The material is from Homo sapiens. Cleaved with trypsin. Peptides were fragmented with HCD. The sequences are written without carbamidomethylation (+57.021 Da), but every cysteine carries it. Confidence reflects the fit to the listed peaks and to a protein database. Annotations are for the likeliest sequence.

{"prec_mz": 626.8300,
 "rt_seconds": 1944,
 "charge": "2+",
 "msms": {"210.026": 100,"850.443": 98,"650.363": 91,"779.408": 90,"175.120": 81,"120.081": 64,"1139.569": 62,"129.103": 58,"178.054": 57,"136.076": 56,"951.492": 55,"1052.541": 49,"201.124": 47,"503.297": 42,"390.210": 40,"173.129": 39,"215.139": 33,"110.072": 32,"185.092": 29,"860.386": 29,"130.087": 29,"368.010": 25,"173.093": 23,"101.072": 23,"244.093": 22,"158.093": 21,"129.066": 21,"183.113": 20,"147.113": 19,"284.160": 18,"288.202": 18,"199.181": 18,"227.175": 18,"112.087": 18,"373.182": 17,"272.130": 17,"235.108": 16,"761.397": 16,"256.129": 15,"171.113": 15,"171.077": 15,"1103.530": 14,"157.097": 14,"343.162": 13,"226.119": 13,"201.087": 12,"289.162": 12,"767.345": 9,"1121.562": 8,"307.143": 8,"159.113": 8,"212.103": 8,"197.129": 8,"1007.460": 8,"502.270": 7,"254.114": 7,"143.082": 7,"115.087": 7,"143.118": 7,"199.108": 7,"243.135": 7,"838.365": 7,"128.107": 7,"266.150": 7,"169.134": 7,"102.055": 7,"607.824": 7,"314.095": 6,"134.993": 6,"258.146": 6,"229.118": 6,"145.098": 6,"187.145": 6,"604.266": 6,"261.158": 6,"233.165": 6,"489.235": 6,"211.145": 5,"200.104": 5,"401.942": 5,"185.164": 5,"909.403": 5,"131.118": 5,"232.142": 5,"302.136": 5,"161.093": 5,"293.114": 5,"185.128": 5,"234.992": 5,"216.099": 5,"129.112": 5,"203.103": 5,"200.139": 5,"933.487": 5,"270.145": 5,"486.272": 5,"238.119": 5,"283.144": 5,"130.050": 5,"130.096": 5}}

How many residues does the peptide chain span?
11 amino acid residues.

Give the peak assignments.
* 175.120 = y1 +R
* 289.162 = y2 +N
* 390.210 = y3 +T
* 503.297 = y4 +L
* 650.363 = y5 +F
* 779.408 = y6 +E
* 850.443 = y7 +A
* 951.492 = y8 +T
* 1052.541 = y9 +T
* 1139.569 = y10 +S
* 201.124 = b2 +IS
* 158.093 = y1-17
* 373.182 = y3-17
* 486.272 = y4-17
* 761.397 = y6-18
* 933.487 = y8-18
* 1121.562 = y10-18
* 183.113 = b2-18
* 284.160 = b3-18
* 173.129 = a2
* 145.098 = TA-28 internal
* 173.093 = TA internal
* 185.092 = TT-18 internal
* 187.145 = LT-28 internal
* 197.129 = LT-18 internal
* 201.087 = AE internal
* 203.103 = TT internal
* 215.139 = LT internal
* 216.099 = TN internal
* 233.165 = FL-28 internal
* 261.158 = FL internal
* 302.136 = TAE internal
* 102.055 = imm E
* 112.087 = imm R-17
* 120.081 = imm F
* 129.112 = imm R

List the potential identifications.
* ISTTAEFLTNR (99%)

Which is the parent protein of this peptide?
Tetratricopeptide repeat protein 6 (TTC6, Q86TZ1), residues 344 to 354.